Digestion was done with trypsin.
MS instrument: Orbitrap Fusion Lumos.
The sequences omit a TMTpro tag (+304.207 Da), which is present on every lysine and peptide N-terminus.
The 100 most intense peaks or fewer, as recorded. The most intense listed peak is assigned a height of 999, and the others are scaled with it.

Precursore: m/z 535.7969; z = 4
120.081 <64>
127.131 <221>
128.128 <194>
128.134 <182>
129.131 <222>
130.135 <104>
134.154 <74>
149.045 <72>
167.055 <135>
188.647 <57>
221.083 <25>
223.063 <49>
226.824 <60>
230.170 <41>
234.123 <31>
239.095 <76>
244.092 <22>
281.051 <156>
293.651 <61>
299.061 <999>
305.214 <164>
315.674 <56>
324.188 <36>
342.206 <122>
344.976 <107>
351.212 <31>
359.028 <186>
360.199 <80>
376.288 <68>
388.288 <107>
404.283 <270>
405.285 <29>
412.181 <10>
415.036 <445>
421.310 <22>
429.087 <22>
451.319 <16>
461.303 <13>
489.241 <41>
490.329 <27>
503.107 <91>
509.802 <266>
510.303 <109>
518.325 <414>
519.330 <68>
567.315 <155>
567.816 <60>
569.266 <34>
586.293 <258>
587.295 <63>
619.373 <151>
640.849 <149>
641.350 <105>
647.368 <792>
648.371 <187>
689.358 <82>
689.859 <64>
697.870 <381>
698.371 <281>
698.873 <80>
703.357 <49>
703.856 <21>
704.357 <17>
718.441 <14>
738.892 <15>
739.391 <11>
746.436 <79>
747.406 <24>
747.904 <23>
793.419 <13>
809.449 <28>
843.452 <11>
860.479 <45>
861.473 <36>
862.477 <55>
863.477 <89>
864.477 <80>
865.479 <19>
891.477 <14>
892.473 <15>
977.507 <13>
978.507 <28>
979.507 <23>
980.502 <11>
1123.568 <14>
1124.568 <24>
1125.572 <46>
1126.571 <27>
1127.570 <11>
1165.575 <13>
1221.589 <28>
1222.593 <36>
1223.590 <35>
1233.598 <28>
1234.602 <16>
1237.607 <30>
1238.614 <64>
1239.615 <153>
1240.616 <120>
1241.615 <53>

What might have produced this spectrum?
VNEVNFDKPENAR
Estimated confidence: near certain, 99%

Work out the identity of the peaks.
imm F = 120.081; tag reporter = 127.131; tag reporter = 128.128; tag reporter = 128.134; tag reporter = 129.131; tag reporter = 130.135; tag reporter = 134.154; int NE = 244.092; y5^2+ = 293.651; intact tag = 305.214; y3 = 360.199; a1 = 376.288; b1 = 404.283; b1 M+1 = 405.285; int PENA = 412.181; y4 = 489.241; a2 = 490.329; y6^2+ = 509.802; y6^2+ M+1 = 510.303; b2 = 518.325; b2 M+1 = 519.330; y7^2+ = 567.315; y7^2+ M+1 = 567.816; y5-NH3 = 569.266; y5 = 586.293; y5 M+1 = 587.295; a3 = 619.373; y8^2+ = 640.849; y8^2+ M+1 = 641.350; b3 = 647.368; b3 M+1 = 648.371; y9-NH3^2+ = 689.358; y9-NH3^2+ M+1 = 689.859; y9^2+ = 697.870; y9^2+ M+1 = 698.371; y9^2+ M+2 = 698.873; a4 = 718.441; y10-NH3^2+ = 738.892; y10-NH3^2+ M+1 = 739.391; b4 = 746.436; y10^2+ = 747.406; y10^2+ M+1 = 747.904; int NFDK = 809.449; b5-NH3 = 843.452; b5 = 860.479